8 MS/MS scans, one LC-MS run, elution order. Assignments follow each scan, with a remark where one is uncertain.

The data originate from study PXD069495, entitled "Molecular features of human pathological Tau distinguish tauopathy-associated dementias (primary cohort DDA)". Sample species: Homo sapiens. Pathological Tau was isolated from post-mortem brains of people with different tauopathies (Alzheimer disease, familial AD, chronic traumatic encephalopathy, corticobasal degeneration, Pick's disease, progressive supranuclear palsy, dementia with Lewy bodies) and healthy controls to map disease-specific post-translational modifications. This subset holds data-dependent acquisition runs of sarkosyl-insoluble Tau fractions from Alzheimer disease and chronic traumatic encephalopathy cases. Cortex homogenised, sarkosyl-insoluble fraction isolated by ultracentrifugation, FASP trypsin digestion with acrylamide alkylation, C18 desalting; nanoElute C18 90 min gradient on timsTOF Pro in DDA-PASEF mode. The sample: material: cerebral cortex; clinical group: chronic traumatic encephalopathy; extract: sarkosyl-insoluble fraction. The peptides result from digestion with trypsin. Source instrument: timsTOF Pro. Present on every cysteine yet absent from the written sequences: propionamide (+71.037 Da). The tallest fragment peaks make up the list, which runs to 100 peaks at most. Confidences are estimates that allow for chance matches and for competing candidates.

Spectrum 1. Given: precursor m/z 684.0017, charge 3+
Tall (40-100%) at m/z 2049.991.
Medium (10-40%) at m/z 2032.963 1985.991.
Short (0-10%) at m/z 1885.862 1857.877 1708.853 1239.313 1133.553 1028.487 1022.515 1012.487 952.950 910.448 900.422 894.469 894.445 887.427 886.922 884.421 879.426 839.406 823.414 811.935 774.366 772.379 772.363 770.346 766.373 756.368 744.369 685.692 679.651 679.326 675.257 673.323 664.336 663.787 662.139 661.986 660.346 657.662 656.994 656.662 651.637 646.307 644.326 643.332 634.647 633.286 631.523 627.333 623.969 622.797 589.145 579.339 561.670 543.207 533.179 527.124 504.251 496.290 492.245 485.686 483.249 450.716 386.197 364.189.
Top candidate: RPLEM(+15.99)EQQQAYRPEMK - very likely
Modified residues: oxidation on M5
Formula: C86H140N26O28S2
Monoisotopic mass: 2048.9772 Da
Precursor mass error: +3.0 ppm
Bonds covered: 10 of 15
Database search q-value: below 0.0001
Measured neutral mass: 2048.983 Da
Order not fixed by the main ion series: R1-E4, P13-E14, M15-K16
Fragment ions:
mz,ion
2049.991,p
894.445,y7
887.427,b14^2 isotope
900.422,b7
496.290,b4
823.414,y6
772.363,b6
1022.515,y8
1133.553,y9-NH3
504.251,y4
1885.862,b15-H2O
744.369,a6
450.716,b7^2
886.922,b14^2
1028.487,b8
660.346,y5
643.332,b5

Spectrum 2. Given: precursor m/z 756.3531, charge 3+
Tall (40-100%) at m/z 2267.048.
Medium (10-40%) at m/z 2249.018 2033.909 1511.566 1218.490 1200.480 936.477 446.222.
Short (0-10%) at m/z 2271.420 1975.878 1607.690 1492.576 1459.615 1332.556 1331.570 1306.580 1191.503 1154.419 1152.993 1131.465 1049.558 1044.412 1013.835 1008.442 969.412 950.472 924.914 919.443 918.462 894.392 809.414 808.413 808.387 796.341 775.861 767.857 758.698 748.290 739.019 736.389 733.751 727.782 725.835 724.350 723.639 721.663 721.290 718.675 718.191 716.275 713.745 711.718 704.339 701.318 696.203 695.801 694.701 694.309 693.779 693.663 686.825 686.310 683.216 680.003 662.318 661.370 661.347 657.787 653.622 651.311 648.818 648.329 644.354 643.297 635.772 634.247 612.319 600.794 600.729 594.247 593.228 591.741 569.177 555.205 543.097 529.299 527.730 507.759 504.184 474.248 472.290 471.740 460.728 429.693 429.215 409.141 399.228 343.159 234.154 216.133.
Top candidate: NDLERDDADSSIQFSKPDSK - very likely
Modified residues: none
Formula: C93H147N27O39
Monoisotopic mass: 2266.0349 Da
Precursor mass error: +1.1 ppm
Bonds covered: 9 of 19
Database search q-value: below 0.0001
Measured neutral mass: 2266.037 Da
Order not fixed by the main ion series: N1-L3, E4-D9, S15-K16, P17-D18, S19-K20
Fragment ions:
mz,ion
2267.048,p
936.477,y8
2033.909,b18
1200.480,b11-H2O
1218.490,b11
446.222,y4
661.347,y6
808.413,y7
918.462,y8-H2O
1049.558,y9
919.443,y8-NH3
657.787,b12-NH3^2
1044.412,b9
343.159,b3
1459.615,b13
1131.465,b10
1331.570,b12
612.319,y11^2
216.133,y2-H2O
1008.442,b18-H2O^2

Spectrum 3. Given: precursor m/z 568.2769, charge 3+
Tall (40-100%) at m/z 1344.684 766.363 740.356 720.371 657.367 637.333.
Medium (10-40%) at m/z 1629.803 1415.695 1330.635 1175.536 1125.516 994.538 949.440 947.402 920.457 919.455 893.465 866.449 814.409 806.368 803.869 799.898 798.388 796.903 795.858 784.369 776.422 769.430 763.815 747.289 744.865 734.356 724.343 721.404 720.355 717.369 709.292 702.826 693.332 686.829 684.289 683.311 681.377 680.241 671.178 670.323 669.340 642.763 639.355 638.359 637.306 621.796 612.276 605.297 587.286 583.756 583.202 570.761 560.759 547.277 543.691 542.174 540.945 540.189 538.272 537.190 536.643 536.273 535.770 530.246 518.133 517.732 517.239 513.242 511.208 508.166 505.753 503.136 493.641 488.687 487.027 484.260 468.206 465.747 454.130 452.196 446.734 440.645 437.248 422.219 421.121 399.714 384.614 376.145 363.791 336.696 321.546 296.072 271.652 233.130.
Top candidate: SQSKPYDIM(+15.99)AEVYR - very likely
Modified residues: oxidation on M9
Formula: C74H115N19O25S
Monoisotopic mass: 1701.8032 Da
Precursor mass error: +3.3 ppm
Bonds covered: 6 of 13
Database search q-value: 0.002
Measured neutral mass: 1701.809 Da
Order not fixed by the main ion series: S1-P5, Y6-D7, A10-E11, Y13-R14
Fragment ions:
mz,ion
637.333,y5
720.371,y6-CH4SO
766.363,y6-H2O
437.248,y3
784.369,y6
919.455,b8
806.368,b7
683.311,b12^2
1175.536,y9
560.759,b10-NH3^2

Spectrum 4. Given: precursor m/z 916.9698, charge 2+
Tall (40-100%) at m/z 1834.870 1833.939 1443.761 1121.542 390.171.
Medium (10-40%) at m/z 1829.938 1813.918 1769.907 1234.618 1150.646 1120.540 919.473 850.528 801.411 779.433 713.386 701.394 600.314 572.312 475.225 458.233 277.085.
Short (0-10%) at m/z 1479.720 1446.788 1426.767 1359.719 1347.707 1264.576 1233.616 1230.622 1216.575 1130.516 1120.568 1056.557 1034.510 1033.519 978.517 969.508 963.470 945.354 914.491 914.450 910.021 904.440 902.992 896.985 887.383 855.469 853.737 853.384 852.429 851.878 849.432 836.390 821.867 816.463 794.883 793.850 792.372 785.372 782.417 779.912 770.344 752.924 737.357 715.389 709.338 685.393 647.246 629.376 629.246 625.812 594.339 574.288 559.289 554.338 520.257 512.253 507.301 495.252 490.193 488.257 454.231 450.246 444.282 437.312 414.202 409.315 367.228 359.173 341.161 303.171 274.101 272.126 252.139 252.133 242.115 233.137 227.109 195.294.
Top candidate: M(+15.99)ELPIISNAM(+15.99)LIGDQR - near certain
Modified residues: oxidation on M1 and oxidation on M10
Formula: C77H133N21O26S2
Monoisotopic mass: 1831.9172 Da
Precursor mass error: +4.3 ppm
Bonds covered: 8 of 15
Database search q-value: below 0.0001
Measured neutral mass: 1831.925 Da
Order not fixed by the main ion series: M1-E2, P4-I5, A9-M10, G13-R16
Fragment ions:
mz,ion
1443.761,y13
390.171,b3
475.225,y4
600.314,b5
1120.540,y10
713.386,b6
277.085,b2
572.312,a5
919.473,y8
701.394,y6
1233.616,y11
1033.519,y9
855.469,y8-CH4SO
685.393,a6
969.508,y9-CH4SO
437.312,internal LPII
1216.575,y11-NH3
914.450,b8
782.417,b7-H2O

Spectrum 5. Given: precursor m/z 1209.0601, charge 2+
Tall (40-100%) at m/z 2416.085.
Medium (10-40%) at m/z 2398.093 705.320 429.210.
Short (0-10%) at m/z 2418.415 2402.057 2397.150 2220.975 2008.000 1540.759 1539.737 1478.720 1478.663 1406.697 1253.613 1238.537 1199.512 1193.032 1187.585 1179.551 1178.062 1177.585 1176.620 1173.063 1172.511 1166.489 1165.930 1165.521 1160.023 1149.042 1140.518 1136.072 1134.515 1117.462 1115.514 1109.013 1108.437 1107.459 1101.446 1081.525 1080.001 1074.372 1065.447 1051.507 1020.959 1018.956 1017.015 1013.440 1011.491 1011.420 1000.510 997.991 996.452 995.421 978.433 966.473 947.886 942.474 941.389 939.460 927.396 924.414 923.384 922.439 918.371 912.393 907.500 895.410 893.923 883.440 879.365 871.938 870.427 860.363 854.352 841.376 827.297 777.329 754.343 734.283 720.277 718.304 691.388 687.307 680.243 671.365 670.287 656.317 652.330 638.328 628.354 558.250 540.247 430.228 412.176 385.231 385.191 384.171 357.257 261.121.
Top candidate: M(+15.99)TCQEFIANLQGVNEGVDFSK - very likely
Modified residues: oxidation on M1
Formula: C103H161N27O36S2
Monoisotopic mass: 2416.1039 Da
Precursor mass error: +0.7 ppm
Bonds covered: 8 of 20
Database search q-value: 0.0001
Measured neutral mass: 2416.106 Da
Order not fixed by the main ion series: M1-C3, Q4-E5, I7-A8, N9-L10, G12-V13, N14-E15, G16-K21
Fragment ions:
mz,ion
895.410,y8
1051.507,y10
1179.551,y11
1238.537,b10
680.243,b5
1011.420,b8
652.330,y6
1406.697,y13
997.991,y18^2
1107.459,b9-H2O
827.297,b6
1108.437,b9-NH3

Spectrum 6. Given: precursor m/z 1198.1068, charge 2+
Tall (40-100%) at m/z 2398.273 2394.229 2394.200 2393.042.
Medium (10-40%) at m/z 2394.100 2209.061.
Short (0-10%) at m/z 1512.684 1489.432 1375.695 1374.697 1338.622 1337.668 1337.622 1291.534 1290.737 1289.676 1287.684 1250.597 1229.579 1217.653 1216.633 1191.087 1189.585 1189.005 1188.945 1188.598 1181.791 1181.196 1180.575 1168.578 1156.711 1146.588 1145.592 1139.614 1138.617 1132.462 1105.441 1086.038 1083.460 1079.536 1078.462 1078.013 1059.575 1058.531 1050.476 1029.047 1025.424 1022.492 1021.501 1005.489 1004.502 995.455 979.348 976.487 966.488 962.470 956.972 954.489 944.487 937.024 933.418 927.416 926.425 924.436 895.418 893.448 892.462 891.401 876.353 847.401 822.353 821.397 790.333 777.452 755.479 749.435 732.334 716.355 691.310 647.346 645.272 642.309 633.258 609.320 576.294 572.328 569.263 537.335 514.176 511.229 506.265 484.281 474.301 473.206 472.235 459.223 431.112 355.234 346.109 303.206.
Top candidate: LQLEYCSLSAASCEPLASVLR - very likely
Modified residues: only the fixed ones
Formula: C103H171N27O34S2
Monoisotopic mass: 2394.1923 Da
Precursor mass error: +2.8 ppm
Bonds covered: 11 of 20
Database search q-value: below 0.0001
Measured neutral mass: 2394.199 Da
Order not fixed by the main ion series: L1-L3, S7-L8, C13-E14, P15-A17, S18-R21
Fragment ions:
mz,ion
755.479,y7
1375.695,y13 isotope
1374.697,y13
1216.633,y11
474.301,y4
484.281,b4
647.346,b5
355.234,b3
1287.684,y12
821.397,b6
1189.585,p-NH3^2
1021.501,b8
891.401,b7-NH3
1338.622,b12 isotope
1337.622,b12
1145.592,y10
1250.597,b11

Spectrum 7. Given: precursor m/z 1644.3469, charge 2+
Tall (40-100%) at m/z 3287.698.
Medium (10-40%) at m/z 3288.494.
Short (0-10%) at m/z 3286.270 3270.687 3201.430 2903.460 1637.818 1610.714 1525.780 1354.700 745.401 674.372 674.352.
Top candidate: TVAIPSGENQINQIALNPTGTFLYAASGNAVR - toss-up
Measured neutral mass: 3286.679 Da
Fragment ions:
mz,ion
3287.698,p
2903.460,y28
674.352,y7
745.401,y8

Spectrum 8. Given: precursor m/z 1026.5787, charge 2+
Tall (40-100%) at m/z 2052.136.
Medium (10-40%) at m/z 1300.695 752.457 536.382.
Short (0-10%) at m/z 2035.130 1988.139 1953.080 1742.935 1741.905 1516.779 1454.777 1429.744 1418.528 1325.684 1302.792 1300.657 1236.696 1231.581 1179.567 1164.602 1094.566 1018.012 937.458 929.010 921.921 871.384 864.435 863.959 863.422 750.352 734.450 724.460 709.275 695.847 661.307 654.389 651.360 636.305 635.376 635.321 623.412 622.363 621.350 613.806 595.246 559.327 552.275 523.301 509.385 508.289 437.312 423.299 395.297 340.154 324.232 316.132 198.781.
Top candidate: VPLLLSEPINIIDALEM(+15.99)R - near certain
Modified residues: oxidation on M17
Formula: C92H158N22O28S
Monoisotopic mass: 2051.1337 Da
Precursor mass error: +4.5 ppm
Bonds covered: 9 of 17
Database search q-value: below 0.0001
Measured neutral mass: 2051.143 Da
Order not fixed by the main ion series: P2-L3, P8-I11, A14-R18
Fragment ions:
mz,ion
2052.136,p
752.457,b7
536.382,b5
1300.695,y11
734.450,b7-H2O
623.412,b6
423.299,b4
1953.080,y17
1516.779,y13
1742.935,y15
437.312,internal PLLL
324.232,internal PLL
635.321,y5
1236.696,y11-CH4SO
750.352,y6
1302.792,b12
863.422,y7
1429.744,y12
724.460,a7